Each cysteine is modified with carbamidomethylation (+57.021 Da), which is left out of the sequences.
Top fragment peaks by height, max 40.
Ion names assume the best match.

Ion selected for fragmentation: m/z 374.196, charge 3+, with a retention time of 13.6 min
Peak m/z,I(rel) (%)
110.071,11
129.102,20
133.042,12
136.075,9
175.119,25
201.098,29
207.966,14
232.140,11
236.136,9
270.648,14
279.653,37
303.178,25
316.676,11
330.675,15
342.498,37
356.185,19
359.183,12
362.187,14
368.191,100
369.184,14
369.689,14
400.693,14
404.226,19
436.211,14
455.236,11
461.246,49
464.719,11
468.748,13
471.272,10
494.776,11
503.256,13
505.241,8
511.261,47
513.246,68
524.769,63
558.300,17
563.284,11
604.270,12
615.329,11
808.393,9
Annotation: Imm-Y (136.075) | y1 (175.119) | y2 (232.140) | y6-H2O^2+ (270.648) | y6^2+ (279.653) | y3 (303.178) | b6^2+ (330.675) | b7^2+ (359.183) | parent-H2O^3+ (368.191) | y4 (404.226) | y5 (461.246) | y9^2+ (468.748) | y10-H2O^2+ (503.256) | y6 (558.300) | b5 (563.284) | y8 (808.393)
Proposed sequence: PSKYSPGTAGR
Match confidence: 0.99
Modified residues: none
Formula: C48H77N15O16
Monoisotopic mass: 1119.5673 Da
Share of listed intensity explained: 44%
Cleavages seen: 8 of 10
Stretches of unproven order: P1-S2, Y4-S5

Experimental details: Recorded for this sample: run type: standard. Fragmentation technique: HCD. Origin: chemical peptide synthesis.